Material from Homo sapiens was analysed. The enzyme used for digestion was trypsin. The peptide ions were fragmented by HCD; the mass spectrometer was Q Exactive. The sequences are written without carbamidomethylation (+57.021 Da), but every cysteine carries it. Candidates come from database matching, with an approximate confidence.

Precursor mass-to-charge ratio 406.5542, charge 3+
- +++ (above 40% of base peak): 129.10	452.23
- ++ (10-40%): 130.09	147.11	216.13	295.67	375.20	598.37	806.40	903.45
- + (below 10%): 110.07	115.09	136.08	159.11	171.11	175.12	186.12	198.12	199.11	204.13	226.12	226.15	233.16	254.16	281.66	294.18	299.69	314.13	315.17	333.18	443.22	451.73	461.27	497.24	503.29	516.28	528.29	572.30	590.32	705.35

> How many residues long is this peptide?
11 residues long.

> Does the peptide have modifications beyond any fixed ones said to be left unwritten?
The answer is no.

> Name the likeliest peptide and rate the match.
  VSKPTDSKAER - high, 99%

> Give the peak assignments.
mz,ion
175.12,y1 +R
375.20,y3 +AE
503.29,y4 +K
590.32,y5 +S
295.67,y5++
705.35,y6 +D
806.40,y7 +T
903.45,y8 +P
452.23,y8++
516.28,y9++ +K
443.22,y8-H2O++
159.11,a2
314.13,PTD internal

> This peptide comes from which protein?
Aspartate--tRNA ligase, mitochondrial (DARS2, Q6PI48), residues 633 to 643.

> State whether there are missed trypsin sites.
1, on the C-terminal side of K8.

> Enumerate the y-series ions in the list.
y1, y3, y4, y5, y6, y7, y8 and y9.